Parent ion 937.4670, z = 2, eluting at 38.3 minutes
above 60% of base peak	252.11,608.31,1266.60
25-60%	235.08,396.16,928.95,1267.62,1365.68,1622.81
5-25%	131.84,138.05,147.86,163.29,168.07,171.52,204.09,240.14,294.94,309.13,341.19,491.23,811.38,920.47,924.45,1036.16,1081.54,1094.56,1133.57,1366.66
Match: NHGSLVGDGIINNNQHGK
Chance of being right: 0.99
Could also be: none
Mods: none; Chemical formula: C77H124N28O27; Theoretical neutral mass: 1872.9191 Da; Precursor mass error: +0.2 ppm; Explained intensity: 73%; Backbone bonds with an ion: 9 of 17; Taxon: Mytilus edulis; Observed mass: 1872.919 Da
Peaks accounted for: [(235.08, "b2-NH3"), (252.11, "b2"), (309.13, "b3"), (341.19, "y3"), (396.16, "b4"), (491.23, "b5-H2O"), (608.31, "b6"), (811.38, "y7"), (924.45, "y8"), (928.95, "p-NH3^2"), (1094.56, "y10"), (1266.60, "y12"), (1365.68, "y13"), (1622.81, "y16")]

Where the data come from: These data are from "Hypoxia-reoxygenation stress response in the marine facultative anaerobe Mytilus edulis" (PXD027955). Sample: Mytilus edulis. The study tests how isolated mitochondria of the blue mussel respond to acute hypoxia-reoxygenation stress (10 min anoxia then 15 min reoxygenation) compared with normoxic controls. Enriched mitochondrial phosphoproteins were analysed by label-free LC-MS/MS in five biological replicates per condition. Conditions of this sample: material: digestive gland mitochondria; extract: phosphoprotein enrichment; treatment: hypoxia-reoxygenation (10 min anoxia, 15 min reoxygenation). enzyme=trypsin. Spectra were acquired on Q Exactive.